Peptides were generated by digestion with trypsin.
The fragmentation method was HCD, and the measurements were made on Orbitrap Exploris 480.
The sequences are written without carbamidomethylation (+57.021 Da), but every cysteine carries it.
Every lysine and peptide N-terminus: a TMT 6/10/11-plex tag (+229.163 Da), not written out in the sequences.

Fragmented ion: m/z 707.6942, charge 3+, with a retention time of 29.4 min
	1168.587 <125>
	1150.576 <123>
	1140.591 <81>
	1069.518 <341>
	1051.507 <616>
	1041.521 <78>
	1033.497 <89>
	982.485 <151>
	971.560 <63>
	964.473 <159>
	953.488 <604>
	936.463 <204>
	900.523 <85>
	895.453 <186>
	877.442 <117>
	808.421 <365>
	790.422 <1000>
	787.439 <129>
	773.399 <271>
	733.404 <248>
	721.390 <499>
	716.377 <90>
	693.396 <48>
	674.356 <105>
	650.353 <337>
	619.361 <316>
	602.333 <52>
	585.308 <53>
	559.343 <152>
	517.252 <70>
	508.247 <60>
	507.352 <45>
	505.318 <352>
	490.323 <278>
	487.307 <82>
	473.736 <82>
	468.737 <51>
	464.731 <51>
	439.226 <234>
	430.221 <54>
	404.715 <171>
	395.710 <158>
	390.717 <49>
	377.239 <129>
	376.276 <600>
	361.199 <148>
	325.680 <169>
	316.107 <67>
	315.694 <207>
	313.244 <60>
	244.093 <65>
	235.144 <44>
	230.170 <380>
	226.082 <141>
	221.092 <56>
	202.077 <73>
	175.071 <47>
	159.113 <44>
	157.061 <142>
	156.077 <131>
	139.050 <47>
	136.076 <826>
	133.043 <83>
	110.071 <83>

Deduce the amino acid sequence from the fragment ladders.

Precursor m/z 707.6942 at 3+ works out to 2120.061 Da neutral mass.

Here is the y series, read from the C-terminus and starting from water plus a proton (19.018):
y1 376.276: +357.258 = K(+229.16)
y2 505.318: +129.042 = E
y3 619.361: +114.043 = N
y4 733.404: +114.043 = N
y5 790.422: +57.018 = G
y6 953.488: +163.066 = Y
Between the last y ion and the whole peptide (MH+): 1167.58 = residues left unassigned

b ions, from the N-terminus, starting at a proton (1.007):
b1 377.239: +376.232 = F with the terminal +229.16
b2 490.323: +113.084 = L/I
b3 650.353: +160.030 = C(+57.02)
b4 721.390: +71.037 = A
b5 808.421: +87.031 = S
b6 895.453: +87.032 = S
b7 982.485: +87.032 = S
b8 1069.518: +87.033 = S
b9 1168.587: +99.069 = V

Spectrum assigned to FICASSSSVYGNNEK (calc. 2120.061 Da). The masses do not tell L from I, so that choice is not read from the ladders.

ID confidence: 99%
Fragment annotation: 790.422 y5; 136.076 immonium Y; 1051.507 b8-18; 953.488 y6; 376.276 y1; 721.390 b4; 230.170 tag ion; 808.421 b5; 505.318 y2; 1069.518 b8; 650.353 b3; 619.361 y3; 490.323 b2; 773.399 y5-17; 733.404 y4; 936.463 y6-17; 895.453 b6; 964.473 b7-18; 982.485 b7; 157.061 int(SS-18); 226.082 int(NE-18); 377.239 b1; 1168.587 b9; 1150.576 b9-18; 877.442 b6-18; 716.377 y4-17; 133.043 immonium C(cam); 487.307 y2-18; 1140.591 a9; 1041.521 a8; 244.093 int(NE); 221.092 int(YG); 602.333 y3-17; 468.737 y6-17(2+); 693.396 a4; 175.071 int(SS)